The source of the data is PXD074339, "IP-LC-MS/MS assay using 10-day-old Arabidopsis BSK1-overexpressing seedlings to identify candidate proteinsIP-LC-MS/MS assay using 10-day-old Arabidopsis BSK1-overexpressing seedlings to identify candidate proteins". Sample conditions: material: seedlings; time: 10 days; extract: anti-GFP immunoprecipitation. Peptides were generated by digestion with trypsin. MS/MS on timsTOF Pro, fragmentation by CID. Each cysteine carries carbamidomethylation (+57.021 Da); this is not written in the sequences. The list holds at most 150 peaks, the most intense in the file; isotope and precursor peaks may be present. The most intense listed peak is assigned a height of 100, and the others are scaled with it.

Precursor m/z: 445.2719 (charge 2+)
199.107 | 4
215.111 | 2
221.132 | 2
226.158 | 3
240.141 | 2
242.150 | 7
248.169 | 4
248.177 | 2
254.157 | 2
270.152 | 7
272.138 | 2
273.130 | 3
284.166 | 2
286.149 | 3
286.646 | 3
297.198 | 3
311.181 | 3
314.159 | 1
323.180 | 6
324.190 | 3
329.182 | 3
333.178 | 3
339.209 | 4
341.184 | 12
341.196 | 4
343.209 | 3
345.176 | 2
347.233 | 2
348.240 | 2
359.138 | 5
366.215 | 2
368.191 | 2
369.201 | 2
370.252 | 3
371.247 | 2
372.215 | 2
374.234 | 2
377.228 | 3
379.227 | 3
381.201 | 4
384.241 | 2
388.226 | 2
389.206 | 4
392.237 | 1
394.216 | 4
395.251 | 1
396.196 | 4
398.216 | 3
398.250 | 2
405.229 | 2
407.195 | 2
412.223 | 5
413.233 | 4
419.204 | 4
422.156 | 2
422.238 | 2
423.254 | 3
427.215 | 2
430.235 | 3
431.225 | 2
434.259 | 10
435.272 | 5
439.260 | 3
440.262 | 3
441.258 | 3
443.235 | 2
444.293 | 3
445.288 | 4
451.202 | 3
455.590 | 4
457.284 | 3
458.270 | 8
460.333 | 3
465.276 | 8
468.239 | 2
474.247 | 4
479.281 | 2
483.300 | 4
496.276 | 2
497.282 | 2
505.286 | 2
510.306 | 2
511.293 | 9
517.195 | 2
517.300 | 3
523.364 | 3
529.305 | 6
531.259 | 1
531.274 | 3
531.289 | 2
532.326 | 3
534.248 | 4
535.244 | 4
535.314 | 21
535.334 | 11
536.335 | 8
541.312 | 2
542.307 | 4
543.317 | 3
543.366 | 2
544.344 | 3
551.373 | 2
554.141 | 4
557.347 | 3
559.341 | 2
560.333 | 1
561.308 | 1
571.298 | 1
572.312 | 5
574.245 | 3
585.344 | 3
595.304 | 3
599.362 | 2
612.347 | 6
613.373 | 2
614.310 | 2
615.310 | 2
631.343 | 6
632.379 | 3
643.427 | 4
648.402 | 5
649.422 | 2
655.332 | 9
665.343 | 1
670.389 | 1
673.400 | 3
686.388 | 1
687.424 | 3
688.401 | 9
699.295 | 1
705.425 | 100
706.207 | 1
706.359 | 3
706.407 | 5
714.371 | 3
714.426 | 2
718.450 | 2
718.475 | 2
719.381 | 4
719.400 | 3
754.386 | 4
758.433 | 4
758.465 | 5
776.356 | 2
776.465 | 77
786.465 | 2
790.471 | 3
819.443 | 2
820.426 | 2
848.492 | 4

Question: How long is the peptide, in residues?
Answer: Its length is 9 residues.

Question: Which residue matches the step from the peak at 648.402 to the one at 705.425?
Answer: The difference is 57.023, which corresponds to glycine (G), residue mass 57.021.

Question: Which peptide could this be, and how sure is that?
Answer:
- LAGLTSVTK (confident)

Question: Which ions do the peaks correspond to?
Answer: {"242.150": "b3+", "347.233": "y3+", "389.206": "TSVT internal", "434.259": "y4+", "517.300": "y5-H2O+", "535.314": "y5+", "543.317": "b6+", "648.402": "y6+", "688.401": "y7-NH3+", "705.425": "y7+", "758.433": "y8-H2O+", "776.465": "y8+"}

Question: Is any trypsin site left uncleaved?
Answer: Zero missed sites.